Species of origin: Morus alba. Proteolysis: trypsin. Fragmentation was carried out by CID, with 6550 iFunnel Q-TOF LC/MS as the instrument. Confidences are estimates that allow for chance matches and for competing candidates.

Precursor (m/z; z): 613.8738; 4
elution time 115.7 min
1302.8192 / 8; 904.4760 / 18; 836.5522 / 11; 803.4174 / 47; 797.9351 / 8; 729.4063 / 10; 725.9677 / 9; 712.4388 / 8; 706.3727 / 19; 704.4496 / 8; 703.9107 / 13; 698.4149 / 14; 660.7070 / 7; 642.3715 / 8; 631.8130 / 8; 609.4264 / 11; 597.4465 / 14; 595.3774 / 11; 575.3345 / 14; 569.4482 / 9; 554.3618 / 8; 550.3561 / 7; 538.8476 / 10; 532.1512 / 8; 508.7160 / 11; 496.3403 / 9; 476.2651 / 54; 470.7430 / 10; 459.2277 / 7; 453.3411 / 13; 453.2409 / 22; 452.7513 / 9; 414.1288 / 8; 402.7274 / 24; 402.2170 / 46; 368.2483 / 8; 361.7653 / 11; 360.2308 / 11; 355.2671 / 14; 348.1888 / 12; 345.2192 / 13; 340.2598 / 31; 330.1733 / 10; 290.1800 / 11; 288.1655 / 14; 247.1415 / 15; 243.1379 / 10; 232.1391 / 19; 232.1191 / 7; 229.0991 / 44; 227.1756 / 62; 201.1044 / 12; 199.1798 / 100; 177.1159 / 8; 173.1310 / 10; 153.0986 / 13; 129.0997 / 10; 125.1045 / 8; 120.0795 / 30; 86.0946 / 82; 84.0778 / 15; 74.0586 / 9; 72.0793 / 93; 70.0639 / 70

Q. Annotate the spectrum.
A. 232.1391 = y2 | 345.2192 = y3 | 476.2651 = y4 | 575.3345 = y5 | 288.1655 = y5^2+ | 706.3727 = y6 | 803.4174 = y7 | 402.2170 = y7^2+ | 904.4760 = y8 | 227.1756 = b2 | 340.2598 = b3 | 453.3411 = b4 | 609.4264 = b6 | 836.5522 = b8 | 199.1798 = a2 | 201.1044 = internal-PM-28 | 229.0991 = internal-PM | 247.1415 = internal-FV | 348.1888 = internal-FVT | 70.0639 = imm P | 72.0793 = imm V | 74.0586 = imm T | 86.0946 = imm L/I | 120.0795 = imm F

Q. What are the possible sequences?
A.
- LILLGVINKPLQFVTPMVMLGR, 99%

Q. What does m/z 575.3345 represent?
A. The peak at m/z 575.3345 is y5: the last 5 residues (VMLGR), charge 1+.

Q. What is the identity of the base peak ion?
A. m/z 199.1798 is due to a2, that is, the first 2 residues (LI), charge 1+, minus CO.

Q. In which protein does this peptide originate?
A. Cinnamyl alcohol dehydrogenase (CAD1, A0A679C7U4), residues 271 to 292.